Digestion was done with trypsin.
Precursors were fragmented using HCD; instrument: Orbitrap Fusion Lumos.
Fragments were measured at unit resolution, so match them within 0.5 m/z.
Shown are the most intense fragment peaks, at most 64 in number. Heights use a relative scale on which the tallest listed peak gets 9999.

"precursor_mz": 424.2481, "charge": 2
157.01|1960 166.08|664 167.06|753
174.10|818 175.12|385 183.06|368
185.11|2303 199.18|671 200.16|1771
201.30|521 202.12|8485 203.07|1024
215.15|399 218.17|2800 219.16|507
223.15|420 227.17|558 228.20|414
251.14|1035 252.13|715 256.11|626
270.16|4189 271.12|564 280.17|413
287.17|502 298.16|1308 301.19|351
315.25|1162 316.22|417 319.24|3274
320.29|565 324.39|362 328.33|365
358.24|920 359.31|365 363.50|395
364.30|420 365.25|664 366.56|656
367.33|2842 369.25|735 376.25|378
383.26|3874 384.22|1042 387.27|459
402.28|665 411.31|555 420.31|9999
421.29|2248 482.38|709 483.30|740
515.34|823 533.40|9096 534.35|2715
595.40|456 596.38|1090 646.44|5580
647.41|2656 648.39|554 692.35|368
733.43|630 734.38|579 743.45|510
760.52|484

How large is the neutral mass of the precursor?
846.482 Da, calculated as (m/z − 1.00728) × 2.

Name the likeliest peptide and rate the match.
{"SNIITTAK": "99%"}

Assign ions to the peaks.
218.17	y2
319.24	y3
420.31	y4
533.40	y5
646.44	y6
760.52	y7
202.12	b2
315.25	b3
200.16	y2-H2O
301.19	y3-H2O
402.28	y4-H2O
515.34	y5-H2O
743.45	y7-NH3
185.11	b2-NH3
298.16	b3-NH3
411.31	b4-NH3
174.10	a2
287.17	a3
421.29	y4 isotope
534.35	y5 isotope
647.41	y6 isotope

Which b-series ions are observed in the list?
b2 and b3.

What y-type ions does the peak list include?
y2, y3, y4, y5, y6 and y7.

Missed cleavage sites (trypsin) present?
No site was missed.

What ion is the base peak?
m/z 420.31 represents y4, namely the last 4 residues (TTAK), charge 1+.